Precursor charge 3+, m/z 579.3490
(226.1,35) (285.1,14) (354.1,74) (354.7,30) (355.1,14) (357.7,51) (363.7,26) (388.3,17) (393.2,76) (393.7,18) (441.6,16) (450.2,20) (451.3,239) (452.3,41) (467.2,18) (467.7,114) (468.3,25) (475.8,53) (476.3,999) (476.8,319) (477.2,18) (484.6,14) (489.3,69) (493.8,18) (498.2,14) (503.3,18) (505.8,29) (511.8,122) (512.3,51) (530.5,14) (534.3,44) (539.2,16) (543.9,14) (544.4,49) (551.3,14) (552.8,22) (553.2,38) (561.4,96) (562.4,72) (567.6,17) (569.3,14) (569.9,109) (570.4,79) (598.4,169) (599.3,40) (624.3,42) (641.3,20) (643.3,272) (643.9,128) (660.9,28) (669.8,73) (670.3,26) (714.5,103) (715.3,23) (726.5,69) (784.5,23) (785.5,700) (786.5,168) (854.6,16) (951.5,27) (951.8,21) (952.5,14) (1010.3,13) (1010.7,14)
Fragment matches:
| m/z | ion |
|---|---|
| 451.3 | y1 +K[TMTpro] |
| 226.1 | y1++ |
| 598.4 | y2 +F |
| 726.5 | y3 +Q |
| 951.5 | y5 +PQ |
| 476.3 | y5++ |
| 511.8 | y6++ +A |
| 624.3 | y8++ +PQ |
| 489.3 | b2 +[TMTpro]-AL |
| 714.5 | b4 +PQ |
| 785.5 | b5 +A |
| 393.2 | b5++ |
| 505.8 | b7++ +PQ |
| 569.9 | b8++ +Q |
| 643.3 | b9++ +F |
| 467.7 | y5-NH3++ or y5-H2O++ |
| 452.3 | y1 M+1 |
| 599.3 | y2 M+1 |
| 715.3 | b4 M+1 |
| 786.5 | b5 M+1 |
Match: [TMTpro]-ALPQAPQQFK[TMTpro] (very high, 99%)
Molecular formula: C68[13C]14H132N16[15N]4O20
Theoretical neutral mass: 1735.0278 Da
Error: -1.5 ppm
Matched intensity: 67%
Cleavages seen: 6 of 9
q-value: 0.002
Source protein: Aspartate--tRNA ligase (aspS, A0ABY3WCB5)
Position in protein: 193-202
Termini: one end was not made by the enzyme

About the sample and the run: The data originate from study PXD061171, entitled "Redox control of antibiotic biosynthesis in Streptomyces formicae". This one is from Streptomyces formicae. The sample: material: whole-cell biomass; medium: SFM agar; time: 5 days growth. Proteins were cut into peptides with trypsin. Peptides were fragmented with CID and the spectra were recorded on Orbitrap Eclipse. Expect fragment mass errors of up to 0.5 m/z.